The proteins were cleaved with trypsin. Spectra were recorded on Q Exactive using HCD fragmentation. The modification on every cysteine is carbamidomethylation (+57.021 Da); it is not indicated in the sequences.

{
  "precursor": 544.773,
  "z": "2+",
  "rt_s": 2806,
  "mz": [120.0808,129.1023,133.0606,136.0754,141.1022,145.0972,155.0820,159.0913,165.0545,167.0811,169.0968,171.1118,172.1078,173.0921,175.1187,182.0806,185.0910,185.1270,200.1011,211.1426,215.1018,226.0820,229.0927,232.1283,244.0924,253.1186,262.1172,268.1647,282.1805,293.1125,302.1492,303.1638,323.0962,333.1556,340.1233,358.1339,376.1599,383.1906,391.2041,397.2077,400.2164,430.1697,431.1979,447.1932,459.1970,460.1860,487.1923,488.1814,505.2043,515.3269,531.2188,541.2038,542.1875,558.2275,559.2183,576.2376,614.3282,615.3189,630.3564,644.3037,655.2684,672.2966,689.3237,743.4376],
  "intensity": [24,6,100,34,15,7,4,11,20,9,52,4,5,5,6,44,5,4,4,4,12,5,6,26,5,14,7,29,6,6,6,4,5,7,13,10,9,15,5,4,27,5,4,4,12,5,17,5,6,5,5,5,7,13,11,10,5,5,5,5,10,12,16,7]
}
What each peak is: y1 133.0606, y2 232.1283, y3 303.1638, y4 400.2164, b2 244.0924, b3 358.1339, b4 505.2043, b5 576.2376, b6 689.3237, y2-NH3 215.1018, y4-NH3 383.1906, b2-H2O 226.0820, b3-H2O 340.1233, b4-H2O 487.1923, b4-NH3 488.1814, b5-H2O 558.2275, b5-NH3 559.2183, b6-NH3 672.2966, internal-PA-CO 141.1022, internal-PA 169.0968, internal-AV 171.1118, internal-AL 185.1270, internal-LP 211.1426, internal-NN 229.0927, internal-NF 262.1172, internal-PAV 268.1647, internal-ALP 282.1805, internal-NFA 333.1556, internal-NNF 376.1599, F immonium 120.0808
Hits:
* ENNFALPAVN	near certain
Molecular formula: C48H73N13O16